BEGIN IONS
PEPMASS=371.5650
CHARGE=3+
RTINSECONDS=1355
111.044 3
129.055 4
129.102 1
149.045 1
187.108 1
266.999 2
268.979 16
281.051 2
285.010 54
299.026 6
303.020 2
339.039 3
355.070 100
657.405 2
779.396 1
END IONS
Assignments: y6 657.405; a2 187.108
Putative IDs:
* DVIKPGTVKR (tentative)

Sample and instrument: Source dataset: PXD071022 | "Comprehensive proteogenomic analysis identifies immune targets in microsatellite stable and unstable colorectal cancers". Source species: Homo sapiens. The sample: material: primary tumor tissue (colon); clinical group: colorectal adenocarcinoma; extract: HLA class I peptides (W6/32 immunoprecipitation). Keep in mind that nobody digested this sample with a protease before measuring it. Source instrument: Orbitrap Ascend.